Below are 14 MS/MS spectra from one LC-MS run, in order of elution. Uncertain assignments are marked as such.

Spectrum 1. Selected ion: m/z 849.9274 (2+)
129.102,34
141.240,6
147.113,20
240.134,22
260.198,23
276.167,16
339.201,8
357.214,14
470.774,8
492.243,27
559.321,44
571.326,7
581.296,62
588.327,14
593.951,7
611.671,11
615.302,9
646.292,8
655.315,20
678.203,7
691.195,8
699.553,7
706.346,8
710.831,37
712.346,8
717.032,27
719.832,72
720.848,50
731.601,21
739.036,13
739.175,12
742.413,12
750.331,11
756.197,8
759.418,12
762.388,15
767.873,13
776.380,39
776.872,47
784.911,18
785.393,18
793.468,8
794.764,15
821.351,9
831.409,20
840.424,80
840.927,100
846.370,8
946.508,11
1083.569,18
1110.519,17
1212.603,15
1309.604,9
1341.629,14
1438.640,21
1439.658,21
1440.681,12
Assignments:
147.113,y1 +K
260.198,y2 +I
588.327,y5 +QAE
946.508,y8 +SRD
1083.569,y9 +H
1212.603,y10 +E
1341.629,y11 +E
1440.681,y12 +V
720.848,y12^2
784.911,y13^2 +K
357.214,b3 +EKV
615.302,b5 +EE
1110.519,b9
1309.604,b11 +QA
655.315,b11^2
1438.640,b12 +E
719.832,b12^2
776.380,b13^2 +I
129.102,y1-H2O
712.346,y12-NH3^2
240.134,b2-H2O
339.201,b3-H2O
646.292,b11-H2O^2
710.831,b12-H2O^2
767.873,b13-NH3^2
840.424,parent-H2O^2
840.927,parent-NH3^2
Best match: EKVEEHSRDQAEIK with an M+1 precursor (prob. 99%)
Explained intensity: 59%
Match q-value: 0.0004
Source protein: B30.2/SPRY domain-containing protein (si:ch211-14a17.10, A0A8P4GA14)
Protein positions: 963-976

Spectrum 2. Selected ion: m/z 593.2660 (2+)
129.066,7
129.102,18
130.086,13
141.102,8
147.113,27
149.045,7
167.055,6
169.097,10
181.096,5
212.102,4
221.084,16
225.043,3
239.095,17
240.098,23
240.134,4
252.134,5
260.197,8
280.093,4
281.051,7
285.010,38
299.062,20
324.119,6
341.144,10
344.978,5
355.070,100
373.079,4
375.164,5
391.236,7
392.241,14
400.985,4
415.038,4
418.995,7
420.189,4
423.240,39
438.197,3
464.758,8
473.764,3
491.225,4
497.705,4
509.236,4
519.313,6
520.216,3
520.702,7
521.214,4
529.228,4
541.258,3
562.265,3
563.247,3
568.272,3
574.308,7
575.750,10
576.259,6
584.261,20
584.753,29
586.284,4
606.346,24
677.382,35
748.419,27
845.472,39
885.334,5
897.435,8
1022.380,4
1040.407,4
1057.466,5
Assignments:
147.113,y1 +K
541.258,y4 +PC[Carbamidomethyl]H
897.435,y7 +AER
1057.466,y8 +C[Carbamidomethyl]
529.228,y8^2
520.216,b8^2
129.102,y1-H2O
130.086,y1-NH3
885.334,b7-NH3
1022.380,b8-NH3
584.261,parent-H2O^2
584.753,parent-NH3^2
Best match: QC[Carbamidomethyl]AERPC[Carbamidomethyl]HK (prob. 60%); another sequence or form (prob. 40%)

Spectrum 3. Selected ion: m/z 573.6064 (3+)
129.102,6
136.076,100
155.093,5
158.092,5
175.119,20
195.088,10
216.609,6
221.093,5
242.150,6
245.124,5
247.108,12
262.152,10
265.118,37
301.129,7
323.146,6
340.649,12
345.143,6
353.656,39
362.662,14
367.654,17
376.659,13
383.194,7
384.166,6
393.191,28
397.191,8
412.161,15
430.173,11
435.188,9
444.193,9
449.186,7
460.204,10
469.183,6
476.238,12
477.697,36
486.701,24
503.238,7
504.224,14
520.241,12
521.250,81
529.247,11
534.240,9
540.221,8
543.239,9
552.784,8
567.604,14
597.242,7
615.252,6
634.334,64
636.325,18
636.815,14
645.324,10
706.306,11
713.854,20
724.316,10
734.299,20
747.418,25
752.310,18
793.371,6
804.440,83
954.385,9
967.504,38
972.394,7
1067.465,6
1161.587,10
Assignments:
747.418,y6
713.854,y12^2
476.238,y12^3
972.394,b8
486.701,b8^2
129.102,y1-H2O
954.385,b8-H2O
477.697,b8-H2O^2
265.118,a2
567.604,parent-H2O^3
136.076,imm. Y
Best match: YQ[Deamidated]GVEEHQNLLMEK (prob. 15%); AWKSTEHNMGMALSR (prob. 10%); another sequence or form (prob. 75%)

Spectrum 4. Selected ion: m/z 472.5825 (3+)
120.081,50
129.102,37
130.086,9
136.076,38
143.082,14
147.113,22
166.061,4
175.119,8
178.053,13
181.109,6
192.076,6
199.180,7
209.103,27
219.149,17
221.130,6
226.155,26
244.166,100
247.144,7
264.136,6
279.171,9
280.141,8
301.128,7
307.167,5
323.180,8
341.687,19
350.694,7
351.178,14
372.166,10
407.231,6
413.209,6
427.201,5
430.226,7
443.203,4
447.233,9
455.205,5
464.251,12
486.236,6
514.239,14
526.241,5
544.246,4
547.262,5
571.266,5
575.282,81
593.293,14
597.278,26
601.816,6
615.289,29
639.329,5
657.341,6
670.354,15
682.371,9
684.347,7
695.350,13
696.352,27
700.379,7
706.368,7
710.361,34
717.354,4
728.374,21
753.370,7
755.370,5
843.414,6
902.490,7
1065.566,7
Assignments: none made
Best match: no peptide assigned

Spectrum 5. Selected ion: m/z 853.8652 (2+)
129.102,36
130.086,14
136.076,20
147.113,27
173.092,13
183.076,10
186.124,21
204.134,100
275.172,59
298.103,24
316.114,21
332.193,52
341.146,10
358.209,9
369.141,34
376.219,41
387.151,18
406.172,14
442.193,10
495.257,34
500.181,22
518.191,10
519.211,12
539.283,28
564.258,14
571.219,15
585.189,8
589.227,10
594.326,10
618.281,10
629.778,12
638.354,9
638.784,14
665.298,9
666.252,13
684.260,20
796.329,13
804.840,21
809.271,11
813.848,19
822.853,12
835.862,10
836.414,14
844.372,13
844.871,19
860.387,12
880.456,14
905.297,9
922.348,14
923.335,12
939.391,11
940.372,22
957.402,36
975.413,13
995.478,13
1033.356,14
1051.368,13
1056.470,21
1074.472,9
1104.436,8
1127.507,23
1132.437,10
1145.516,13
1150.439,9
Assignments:
147.113,y1 +K
204.134,y2 +G
275.172,y3 +A
376.219,y4 +T
539.283,y5 +Y
638.354,y6 +V
880.456,y9 +GGQ
316.114,b3 +EAD
387.151,b4 +A
518.191,b5 +M
589.227,b6 +A
129.102,y1-H2O
130.086,y1-NH3
186.124,y2-H2O
358.209,y4-H2O
183.076,b2-H2O
298.103,b3-H2O
369.141,b4-H2O
500.181,b5-H2O
571.219,b6-H2O
809.271,b8-H2O
1051.368,b11-H2O
1150.439,b12-H2O
173.092,a2
136.076,imm. Y
Best match: EADAMAVDGGQVYTAGK + an aluminium ion in place of three protons (+23.958 Da) (site open) (prob. 90%)

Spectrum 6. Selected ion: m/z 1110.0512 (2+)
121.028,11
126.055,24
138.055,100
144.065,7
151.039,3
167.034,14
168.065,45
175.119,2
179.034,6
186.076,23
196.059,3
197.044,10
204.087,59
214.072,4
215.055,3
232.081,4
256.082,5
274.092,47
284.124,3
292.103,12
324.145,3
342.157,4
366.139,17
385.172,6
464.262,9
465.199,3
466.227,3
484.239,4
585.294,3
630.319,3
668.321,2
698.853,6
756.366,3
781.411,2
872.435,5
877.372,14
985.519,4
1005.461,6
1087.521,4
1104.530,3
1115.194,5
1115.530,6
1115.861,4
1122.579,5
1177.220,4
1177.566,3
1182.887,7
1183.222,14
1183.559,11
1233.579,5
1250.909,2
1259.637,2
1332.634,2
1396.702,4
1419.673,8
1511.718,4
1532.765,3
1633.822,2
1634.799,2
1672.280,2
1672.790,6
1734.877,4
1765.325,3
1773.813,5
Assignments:
877.372,y8
1005.461,y9 +K
1104.530,y10 +V
1233.579,y11 +E
1332.634,y12 +V
1419.673,y13 +S
1532.765,y14 +L
1633.822,y15 +T
1734.877,y16 +T
385.172,b4
484.239,b5 +V
585.294,b6 +T
985.519,b10
1087.521,y10-NH3
466.227,b5-H2O
668.321,b7-H2O
781.411,b8-H2O
Best match: TPADVTTLSVEVKPEADC[Carbamidomethyl]TGK with an M+1 precursor (prob. 90%)
Explained intensity: 13%
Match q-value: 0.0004

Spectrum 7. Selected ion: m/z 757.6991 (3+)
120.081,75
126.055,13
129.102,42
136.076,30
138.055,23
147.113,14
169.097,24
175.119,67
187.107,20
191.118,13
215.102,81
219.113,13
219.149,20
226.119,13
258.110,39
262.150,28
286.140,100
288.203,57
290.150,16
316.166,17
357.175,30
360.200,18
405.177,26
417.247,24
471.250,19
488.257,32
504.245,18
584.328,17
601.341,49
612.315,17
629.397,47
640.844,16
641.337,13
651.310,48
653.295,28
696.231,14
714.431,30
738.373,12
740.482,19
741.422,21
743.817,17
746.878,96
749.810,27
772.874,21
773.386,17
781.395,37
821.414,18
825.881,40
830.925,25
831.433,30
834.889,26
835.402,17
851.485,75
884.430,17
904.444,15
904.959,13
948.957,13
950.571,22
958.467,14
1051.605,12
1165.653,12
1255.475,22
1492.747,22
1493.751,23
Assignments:
175.119,y1 +R
360.200,y3 +GQ
488.257,y4 +Q
601.341,y5 +I
714.431,y6 +I
851.485,y7 +H
1051.605,y9 +TV
1165.653,y10 +N
640.844,y11^2 +D
834.889,y14^2 +C[Carbamidomethyl]P[Oxidation]D
884.430,y15^2 +V
215.102,b2 +VD
286.140,b3 +A
357.175,b4 +A
504.245,b5 +F
825.881,y14-H2O^2
948.957,y16-H2O^2
187.107,a2
191.118,internal-AF-CO
219.113,internal-AF
258.110,internal-DAA
290.150,internal-AAF
405.177,internal-DAAF
120.081,imm. F
Best match: VDAAFVC[Carbamidomethyl]P[Oxidation]DDNTVHIIQGQR (prob. 25%); another sequence or form (prob. 75%)

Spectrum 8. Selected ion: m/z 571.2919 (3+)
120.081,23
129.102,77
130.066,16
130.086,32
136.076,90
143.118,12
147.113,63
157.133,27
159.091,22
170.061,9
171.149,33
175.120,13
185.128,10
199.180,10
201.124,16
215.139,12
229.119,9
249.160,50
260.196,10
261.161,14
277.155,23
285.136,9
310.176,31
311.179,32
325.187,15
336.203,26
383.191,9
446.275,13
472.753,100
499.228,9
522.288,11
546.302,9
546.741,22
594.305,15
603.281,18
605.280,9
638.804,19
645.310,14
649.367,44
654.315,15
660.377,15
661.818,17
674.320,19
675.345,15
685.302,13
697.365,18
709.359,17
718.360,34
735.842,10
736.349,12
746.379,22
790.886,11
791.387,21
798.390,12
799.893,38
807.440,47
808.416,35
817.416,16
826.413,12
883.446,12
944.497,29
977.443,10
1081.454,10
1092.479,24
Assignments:
147.113,y1 +K
310.176,y2 +Y
1081.454,y8
605.280,y9^2 +K
661.818,y10^2 +I
718.360,y11^2 +L
799.893,y12^2 +Y
277.155,b2 +IY
645.310,b10^2
129.102,y1-H2O
130.086,y1-NH3
709.359,y11-H2O^2
790.886,y12-H2O^2
791.387,y12-NH3^2
249.160,a2
136.076,imm. Y
Best match: IYLIKDDQVYIYK and a calcium ion in place of two protons (+37.947 Da), position not fixed by the fragments (prob. 90%)

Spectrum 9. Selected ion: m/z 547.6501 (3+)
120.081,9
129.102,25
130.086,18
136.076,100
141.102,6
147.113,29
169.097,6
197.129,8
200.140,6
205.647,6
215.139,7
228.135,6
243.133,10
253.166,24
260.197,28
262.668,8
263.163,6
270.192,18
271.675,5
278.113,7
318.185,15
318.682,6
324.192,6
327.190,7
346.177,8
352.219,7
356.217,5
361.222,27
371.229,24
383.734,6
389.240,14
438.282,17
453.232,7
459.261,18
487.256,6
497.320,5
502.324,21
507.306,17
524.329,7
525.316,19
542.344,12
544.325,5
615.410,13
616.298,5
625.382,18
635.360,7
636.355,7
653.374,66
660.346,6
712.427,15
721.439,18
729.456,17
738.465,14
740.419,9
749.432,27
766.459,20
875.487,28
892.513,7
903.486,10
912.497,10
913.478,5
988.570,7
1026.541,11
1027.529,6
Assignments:
147.113,y1 +K
260.197,y2 +I
389.240,y3 +E
502.324,y4 +I
615.410,y5 +I
712.427,y6 +N[Ammonia-loss]
875.487,y7 +Y
988.570,y8 +L
270.192,b2 +LR
438.282,b4 +PA
525.316,b5 +S
263.163,b5^2
653.374,b6 +Q
327.190,b6^2
766.459,b7 +L
383.734,b7^2
1026.541,b9 +YN[Ammonia-loss]
129.102,y1-H2O
130.086,y1-NH3
371.229,y3-H2O
253.166,b2-NH3
507.306,b5-H2O
635.360,b6-H2O
318.185,b6-H2O^2
749.432,b7-NH3
912.497,b8-NH3
497.320,a5
625.382,a6
738.465,a7
141.102,internal-PA-CO
169.097,internal-PA
215.139,internal-IE-CO
243.133,internal-IE
324.192,internal-N[Ammonia-loss]II
356.217,internal-IIE
453.232,internal-N[Ammonia-loss]IIE
487.256,internal-LYN[Ammonia-loss]I
136.076,imm. Y
Best match: LRPASQLYN[Ammonia-loss]IIEIK (prob. 60%); another sequence or form (prob. 40%)

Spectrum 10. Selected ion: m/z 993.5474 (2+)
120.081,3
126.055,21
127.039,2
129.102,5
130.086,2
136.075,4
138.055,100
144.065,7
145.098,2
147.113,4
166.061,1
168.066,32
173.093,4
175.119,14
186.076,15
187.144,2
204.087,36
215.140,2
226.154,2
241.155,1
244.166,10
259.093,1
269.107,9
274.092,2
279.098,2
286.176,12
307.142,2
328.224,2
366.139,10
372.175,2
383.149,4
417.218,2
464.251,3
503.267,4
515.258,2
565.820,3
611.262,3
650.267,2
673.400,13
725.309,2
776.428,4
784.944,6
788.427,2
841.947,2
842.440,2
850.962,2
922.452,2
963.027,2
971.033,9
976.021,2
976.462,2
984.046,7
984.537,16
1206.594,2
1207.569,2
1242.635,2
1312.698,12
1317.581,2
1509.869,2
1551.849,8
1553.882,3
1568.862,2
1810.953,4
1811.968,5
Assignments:
175.119,y1 +R
673.400,y5
788.427,y6 +D
565.820,y9^2 +SVR
1568.862,y13
784.944,y13^2
173.093,b2 +TA
286.176,b3 +L
417.218,b4 +M
1312.698,b12
1553.882,b14 +KL
1242.635,y10-NH3
1551.849,y13-NH3
776.428,y13-NH3^2
841.947,y14-NH3^2
145.098,a2
984.046,parent-H2O^2
984.537,parent-NH3^2
Best match: TALMPIVESVRDKLQER with an M+1 precursor (prob. 99%)
Explained intensity: 25%
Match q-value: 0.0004
Source protein: Apolipoprotein A-I (LOC127362115, A0A8P4GDQ8)
Protein positions: 181-197

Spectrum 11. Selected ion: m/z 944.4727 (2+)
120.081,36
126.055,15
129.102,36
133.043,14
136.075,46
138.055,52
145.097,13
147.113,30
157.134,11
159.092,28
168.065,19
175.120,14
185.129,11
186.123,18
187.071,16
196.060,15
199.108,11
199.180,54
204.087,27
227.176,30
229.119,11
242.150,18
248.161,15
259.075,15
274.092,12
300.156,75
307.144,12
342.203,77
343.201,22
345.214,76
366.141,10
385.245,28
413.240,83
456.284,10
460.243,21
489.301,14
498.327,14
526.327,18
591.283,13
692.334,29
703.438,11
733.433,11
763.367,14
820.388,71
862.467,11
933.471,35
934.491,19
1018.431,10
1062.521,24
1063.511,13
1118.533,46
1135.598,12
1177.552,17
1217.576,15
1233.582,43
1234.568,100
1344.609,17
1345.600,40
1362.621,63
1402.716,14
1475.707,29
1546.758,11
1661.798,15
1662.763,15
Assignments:
147.113,y1 +K
248.161,y2 +T
345.214,y3 +P
460.243,y4 +D
591.283,y5 +M
692.334,y6 +T
763.367,y7 +A
820.388,y8 +G
933.471,y9 +I
1062.521,y10 +E
1177.552,y11 +N[Deamidated]
1234.568,y12 +G
1362.621,y13 +Q
1475.707,y14 +L
1546.758,y15 +A
227.176,b2 +IL
342.203,b3 +D
413.240,b4 +A
526.327,b5 +L
129.102,y1-H2O
1344.609,y13-H2O
1345.600,y13-NH3
199.180,a2
385.245,a4
498.327,a5
157.134,internal-AL-CO
185.129,internal-AL
187.071,internal-DA
199.108,internal-PT
229.119,internal-LD
242.150,internal-LQ
300.156,internal-LDA
343.201,internal-IGAT
Best match: ILDALQGN[Deamidated]EIGATMDPTK (prob. 95%)
Explained intensity: 65%
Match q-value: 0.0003
Source protein: Vitellogenin domain-containing protein (apobb.1, A0A8C4GX89)
Protein positions: 598-615

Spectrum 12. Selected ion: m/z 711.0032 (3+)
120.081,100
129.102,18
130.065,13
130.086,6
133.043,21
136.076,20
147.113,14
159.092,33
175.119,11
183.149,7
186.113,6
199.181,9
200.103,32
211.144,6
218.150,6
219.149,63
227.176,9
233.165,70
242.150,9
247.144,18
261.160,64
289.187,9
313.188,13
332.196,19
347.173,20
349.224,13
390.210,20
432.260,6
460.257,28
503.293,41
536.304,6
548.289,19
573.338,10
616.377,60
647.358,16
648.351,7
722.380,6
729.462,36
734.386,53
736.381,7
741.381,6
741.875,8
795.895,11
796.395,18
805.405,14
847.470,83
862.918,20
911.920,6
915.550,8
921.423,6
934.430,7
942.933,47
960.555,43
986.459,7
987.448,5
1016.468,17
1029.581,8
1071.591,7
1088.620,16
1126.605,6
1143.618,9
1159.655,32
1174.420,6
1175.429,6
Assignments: none made
Best match: unassigned

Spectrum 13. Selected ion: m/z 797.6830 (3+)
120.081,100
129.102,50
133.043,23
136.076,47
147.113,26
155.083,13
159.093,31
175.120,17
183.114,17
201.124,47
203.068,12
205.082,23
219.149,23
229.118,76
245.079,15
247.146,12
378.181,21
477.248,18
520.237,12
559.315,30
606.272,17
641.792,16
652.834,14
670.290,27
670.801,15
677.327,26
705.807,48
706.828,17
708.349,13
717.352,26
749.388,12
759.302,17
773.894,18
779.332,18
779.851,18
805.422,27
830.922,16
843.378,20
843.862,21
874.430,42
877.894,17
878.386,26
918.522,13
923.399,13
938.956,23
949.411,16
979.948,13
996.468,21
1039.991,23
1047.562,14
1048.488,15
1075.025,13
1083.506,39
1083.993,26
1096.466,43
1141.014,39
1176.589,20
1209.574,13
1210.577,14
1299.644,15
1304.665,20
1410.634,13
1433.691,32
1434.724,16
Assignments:
205.082,y2 +DA
1083.993,y18^2
606.272,b9^2
641.792,b10^2 +A
670.290,b11^2 +G
1410.634,b12 +A
705.807,b12^2
779.332,b13^2 +F
843.378,b14^2 +Q
923.399,b15^2 +C[Carbamidomethyl]
979.948,b16^2 +L
120.081,imm. F
133.043,imm. C(cam)
136.076,imm. Y
Best match: SHREPYYDYAGAFQC[Carbamidomethyl]LVEDA (prob. 80%); another sequence or form (prob. 20%)

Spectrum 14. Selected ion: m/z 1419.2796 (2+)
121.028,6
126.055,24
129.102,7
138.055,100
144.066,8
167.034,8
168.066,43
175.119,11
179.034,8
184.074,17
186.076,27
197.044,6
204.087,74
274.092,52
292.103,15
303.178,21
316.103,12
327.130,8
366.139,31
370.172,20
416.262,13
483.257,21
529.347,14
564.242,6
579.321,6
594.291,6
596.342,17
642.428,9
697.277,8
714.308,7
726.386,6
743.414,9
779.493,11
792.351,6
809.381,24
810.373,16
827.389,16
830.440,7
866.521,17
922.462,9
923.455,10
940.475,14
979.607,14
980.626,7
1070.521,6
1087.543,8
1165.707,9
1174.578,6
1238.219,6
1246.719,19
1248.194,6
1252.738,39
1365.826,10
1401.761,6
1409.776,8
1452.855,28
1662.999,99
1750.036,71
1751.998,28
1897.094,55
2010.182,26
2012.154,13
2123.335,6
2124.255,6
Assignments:
175.119,y1 +R
303.178,y3 +GA
416.262,y4 +L
529.347,y5 +L
642.428,y6 +L
779.493,y7 +H
866.521,y8 +S
979.607,y9 +L
1165.707,y11 +SV
1252.738,y12 +S
1365.826,y13 +I
1452.855,y14 +S
1662.999,y16 +PI
1750.036,y17 +S
1897.094,y18 +F
2010.182,y19 +L
1246.719,y24^2
714.308,b7
827.389,b8 +L
940.475,b9 +L
1087.543,b10 +F
1174.578,b11 +S
327.130,b3-H2O
697.277,b7-NH3
809.381,b8-H2O
810.373,b8-NH3
922.462,b9-H2O
923.455,b9-NH3
1070.521,b10-NH3
1409.776,parent-H2O^2
370.172,internal-PSAN
483.257,internal-PSANL
596.342,internal-PSANLL
Best match: ESQPSANLLFSPISISSVLSHLLLGAR with an M+1 precursor (prob. 99%)
Explained intensity: 54%
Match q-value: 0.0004
Source protein: Serpin peptidase inhibitor, clade G (C1 inhibitor), member 1 (serping1, A0A8C4IUI1)
Protein positions: 256-282

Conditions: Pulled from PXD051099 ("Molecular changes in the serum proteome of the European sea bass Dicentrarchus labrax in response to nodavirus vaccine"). Sample origin: Dicentrarchus labrax. The study characterises the serum proteome of European sea bass by shotgun proteomics and compares serum from fish vaccinated against red-spotted grouper nervous necrosis nodavirus (RGNNV) with serum from unvaccinated fish. Experimental condition: material: blood serum. The enzyme used for digestion was trypsin. The data come from Orbitrap Exploris 480.